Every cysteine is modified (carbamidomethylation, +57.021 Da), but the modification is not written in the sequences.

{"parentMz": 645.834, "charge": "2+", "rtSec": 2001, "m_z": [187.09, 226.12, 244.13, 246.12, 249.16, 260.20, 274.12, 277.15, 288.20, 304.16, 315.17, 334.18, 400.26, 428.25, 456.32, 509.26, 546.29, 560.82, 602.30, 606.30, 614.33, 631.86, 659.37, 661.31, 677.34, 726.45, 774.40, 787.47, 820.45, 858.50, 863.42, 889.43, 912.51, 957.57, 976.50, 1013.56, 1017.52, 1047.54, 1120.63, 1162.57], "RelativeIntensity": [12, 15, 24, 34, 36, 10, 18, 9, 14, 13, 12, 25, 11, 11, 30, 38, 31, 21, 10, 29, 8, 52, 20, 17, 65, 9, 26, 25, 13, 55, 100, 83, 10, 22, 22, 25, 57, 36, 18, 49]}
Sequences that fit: {"KDALWATMAQR": "very high, 99%"}
Modifications: none | Formula: C56H91N17O16S | Calculated monoisotopic mass: 1289.6550 Da | Intensity explained: 34% | Backbone bonds with an ion: 6 of 10 | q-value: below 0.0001 | Protein's organism: Chaetomium thermophilum | Residues whose order the peaks leave open: T7-R11
What each peak is: 226.12: b2-H2O, 244.13: b2, 315.17: b3, 400.26: a4, 428.25: b4, 606.30: y5, 614.33: b5, 677.34: y6, 863.42: y7, 976.50: y8, 1047.54: y9, 1162.57: y10

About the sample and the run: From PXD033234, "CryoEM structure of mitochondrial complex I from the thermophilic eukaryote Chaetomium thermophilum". The sample comes from Thermochaetoides thermophila. Conditions of this sample: material: purified mitochondrial complex I. Enzyme: trypsin. Which instrument and fragmentation? Orbitrap Fusion Lumos and HCD.